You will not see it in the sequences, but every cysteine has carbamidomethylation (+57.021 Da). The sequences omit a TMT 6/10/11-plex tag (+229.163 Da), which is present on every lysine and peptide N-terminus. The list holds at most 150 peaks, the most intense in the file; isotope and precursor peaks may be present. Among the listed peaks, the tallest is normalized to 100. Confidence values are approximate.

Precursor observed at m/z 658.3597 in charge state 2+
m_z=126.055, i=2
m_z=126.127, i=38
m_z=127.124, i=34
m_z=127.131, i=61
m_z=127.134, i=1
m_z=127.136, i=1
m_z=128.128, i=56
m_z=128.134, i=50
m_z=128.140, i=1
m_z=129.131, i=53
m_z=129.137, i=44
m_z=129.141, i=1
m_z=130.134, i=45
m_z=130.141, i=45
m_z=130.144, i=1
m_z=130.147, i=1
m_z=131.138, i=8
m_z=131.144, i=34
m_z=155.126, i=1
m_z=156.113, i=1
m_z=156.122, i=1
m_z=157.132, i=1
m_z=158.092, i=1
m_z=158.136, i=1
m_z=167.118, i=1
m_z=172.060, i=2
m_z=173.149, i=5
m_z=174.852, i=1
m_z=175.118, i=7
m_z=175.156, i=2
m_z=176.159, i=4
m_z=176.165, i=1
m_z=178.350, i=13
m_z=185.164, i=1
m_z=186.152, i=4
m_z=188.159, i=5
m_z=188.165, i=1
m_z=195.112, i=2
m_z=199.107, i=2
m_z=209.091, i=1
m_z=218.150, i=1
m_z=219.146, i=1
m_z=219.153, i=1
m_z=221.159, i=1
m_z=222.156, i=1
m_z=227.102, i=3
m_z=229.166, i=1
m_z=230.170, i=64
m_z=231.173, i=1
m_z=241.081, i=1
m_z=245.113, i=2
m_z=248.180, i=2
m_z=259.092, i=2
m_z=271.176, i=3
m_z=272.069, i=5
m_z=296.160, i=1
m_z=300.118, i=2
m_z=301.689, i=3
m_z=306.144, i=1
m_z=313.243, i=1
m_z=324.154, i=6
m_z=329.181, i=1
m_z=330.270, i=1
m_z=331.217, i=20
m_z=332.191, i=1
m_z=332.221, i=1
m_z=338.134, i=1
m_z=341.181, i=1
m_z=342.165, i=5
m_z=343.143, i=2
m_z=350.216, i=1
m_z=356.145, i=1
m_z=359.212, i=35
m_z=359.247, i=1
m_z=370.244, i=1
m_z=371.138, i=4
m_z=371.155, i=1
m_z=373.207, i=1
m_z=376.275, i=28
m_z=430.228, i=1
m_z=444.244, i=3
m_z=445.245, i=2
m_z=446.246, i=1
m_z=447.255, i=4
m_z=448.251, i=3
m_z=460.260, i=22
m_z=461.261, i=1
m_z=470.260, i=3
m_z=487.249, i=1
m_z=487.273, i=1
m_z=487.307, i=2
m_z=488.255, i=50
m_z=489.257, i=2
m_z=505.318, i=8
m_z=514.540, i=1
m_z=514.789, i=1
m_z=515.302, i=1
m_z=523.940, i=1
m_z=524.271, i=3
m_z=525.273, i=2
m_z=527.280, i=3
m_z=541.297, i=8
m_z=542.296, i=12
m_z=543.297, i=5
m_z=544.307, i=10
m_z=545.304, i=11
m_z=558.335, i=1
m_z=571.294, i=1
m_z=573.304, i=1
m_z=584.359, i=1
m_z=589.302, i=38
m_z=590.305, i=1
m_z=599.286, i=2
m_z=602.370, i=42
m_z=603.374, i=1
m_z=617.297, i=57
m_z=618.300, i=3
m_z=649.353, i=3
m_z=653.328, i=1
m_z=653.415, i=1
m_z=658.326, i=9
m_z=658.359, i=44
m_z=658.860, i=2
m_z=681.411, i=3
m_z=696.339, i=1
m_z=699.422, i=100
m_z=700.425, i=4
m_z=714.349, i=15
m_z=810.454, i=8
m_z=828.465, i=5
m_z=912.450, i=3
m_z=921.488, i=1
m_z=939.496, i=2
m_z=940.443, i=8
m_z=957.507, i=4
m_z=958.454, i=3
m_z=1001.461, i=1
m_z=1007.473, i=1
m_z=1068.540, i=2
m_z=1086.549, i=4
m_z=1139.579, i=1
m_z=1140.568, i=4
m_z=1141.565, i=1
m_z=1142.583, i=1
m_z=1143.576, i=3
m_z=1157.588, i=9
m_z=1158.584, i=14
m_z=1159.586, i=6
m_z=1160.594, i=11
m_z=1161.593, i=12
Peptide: EEEPPEK
Posterior probability: 0.99
Modifications: only the fixed ones
Precursor mass error: -1.9 ppm
Intensity explained: 81%
Backbone bonds with an ion: 6 of 6
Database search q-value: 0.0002
Assignments: 126.13 -> tag reporter, 127.12 -> tag reporter, 127.13 -> tag reporter, 127.13 -> tag reporter, 127.14 -> tag reporter, 128.13 -> tag reporter, 128.13 -> tag reporter, 128.14 -> tag reporter, 129.13 -> tag reporter, 129.14 -> tag reporter, 129.14 -> tag reporter, 130.13 -> tag reporter, 130.14 -> tag reporter, 130.14 -> tag reporter, 130.15 -> tag reporter, 131.14 -> tag reporter, 131.14 -> tag reporter, 167.12 -> int. PP-CO, 195.11 -> int. PP, 199.11 -> int. EP-CO, 209.09 -> int. EP-H2O, 227.10 -> int. EP, 230.17 -> intact tag, 231.17 -> intact tag iso1, 241.08 -> int. EE-H2O, 259.09 -> int. EE, 306.14 -> int. EPP-H2O, 324.15 -> int. EPP, 331.22 -> a1, 332.22 -> a1 iso1, 338.13 -> int. EEP-H2O, 350.22 -> y4(2+), 356.15 -> int. EEP, 359.21 -> b1, 359.25 -> y1-NH3, 376.28 -> y1, 460.26 -> a2, 461.26 -> a2 iso1, 487.31 -> y2-H2O, 488.26 -> b2, 489.26 -> b2 iso1, 505.32 -> y2, 584.36 -> y3-H2O, 589.30 -> a3, 590.31 -> a3 iso1, 599.29 -> b3-H2O, 602.37 -> y3, 603.37 -> y3 iso1, 617.30 -> b3, 618.30 -> b3 iso1, 649.35 -> prec-H2O(2+), 658.36 -> prec(2+), 658.86 -> prec(2+) iso1, 681.41 -> y4-H2O, 696.34 -> b4-H2O, 699.42 -> y4, 700.43 -> y4 iso1, 714.35 -> b4, 810.45 -> y5-H2O, 828.47 -> y5, 912.45 -> a6, 939.50 -> y6-H2O, 940.44 -> b6, 957.51 -> y6

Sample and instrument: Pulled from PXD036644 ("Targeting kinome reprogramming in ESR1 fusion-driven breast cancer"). The study covers Homo sapiens and Mus musculus. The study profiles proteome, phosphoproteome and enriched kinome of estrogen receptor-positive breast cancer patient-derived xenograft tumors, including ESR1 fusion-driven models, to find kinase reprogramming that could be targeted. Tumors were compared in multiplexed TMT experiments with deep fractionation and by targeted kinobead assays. Sample details: material: patient-derived xenograft tumor; clinical group: ER-positive breast cancer; fraction: 04. Proteolysis was carried out with trypsin. For these measurements the instrument was LTQ Orbitrap and fragmentation was done by HCD.